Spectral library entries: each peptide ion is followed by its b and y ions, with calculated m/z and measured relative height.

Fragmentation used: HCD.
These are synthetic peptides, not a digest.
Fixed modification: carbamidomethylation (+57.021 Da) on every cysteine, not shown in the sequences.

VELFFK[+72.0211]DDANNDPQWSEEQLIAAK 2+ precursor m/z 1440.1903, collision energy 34
147.113	30 (y1+)
218.150	26 (y2+)
229.118	79 (b2+)
289.187	100 (y3+)
342.202	66 (b3+)
402.271	38 (y4+)
489.271	20 (b4+)
515.355	21 (y5+)
643.414	14 (y6+)
700.364	8 (y12++)
772.456	15 (y7+)
836.455	9 (b6+)
901.499	16 (y8+)
988.531	40 (y9+)
1137.546	8 (b9+)
1174.610	25 (y10+)
1399.722	81 (y12+)
1514.749	11 (y13+)

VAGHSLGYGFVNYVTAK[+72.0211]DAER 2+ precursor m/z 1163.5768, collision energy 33
175.119	40 (y1+)
228.134	4 (b3+)
304.162	5 (y2+)
365.193	56 (b4+)
375.199	95 (y3+)
452.225	67 (b5+)
490.226	27 (y4+)
565.309	29 (b6+)
622.331	30 (b7+)
690.342	19 (y5+)
761.379	27 (y6+)
785.394	20 (b8+)
842.416	13 (b9+)
862.427	62 (y7+)
961.495	46 (y8+)
989.484	19 (b10+)
1050.013	10 (y18++)
1088.552	9 (b11+)
1124.558	31 (y9+)
1202.595	14 (b12+)
1238.601	56 (y10+)
1337.670	50 (y11+)
1365.659	9 (b13+)
1484.738	25 (y12+)
1541.759	98 (y13+)
1704.823	28 (y14+)
1761.844	100 (y15+)
1874.928	42 (y16+)
1961.960	40 (y17+)

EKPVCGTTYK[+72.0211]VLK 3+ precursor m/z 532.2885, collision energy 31
147.113	74 (y1+)
258.145	16 (b2+)
260.197	52 (y2+)
280.194	4 (y4++)
359.265	43 (y3+)
361.726	16 (y5++)
412.250	5 (y6++)
454.266	7 (b4+)
559.381	82 (y4+)
614.297	8 (b5+)
618.800	2 (b10++)
671.318	7 (b6+)
722.445	100 (y5+)
823.492	71 (y6+)
924.540	18 (y7+)
981.562	23 (y8+)
1036.477	1 (b9+)

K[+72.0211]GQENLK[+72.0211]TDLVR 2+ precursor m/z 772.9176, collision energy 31
175.119	100 (y1+)
258.145	66 (b2+)
274.187	23 (y2+)
386.203	39 (b3+)
387.271	16 (y3+)
402.235	2 (y6++)
502.298	15 (y4+)
515.246	15 (b4+)
603.346	59 (y5+)
742.373	58 (b6+)
803.462	76 (y6+)
916.546	5 (y7+)
942.489	3 (b7+)
1030.589	14 (y8+)
1159.632	22 (y9+)
1271.648	3 (b10+)
1287.690	6 (y10+)
1344.712	23 (y11+)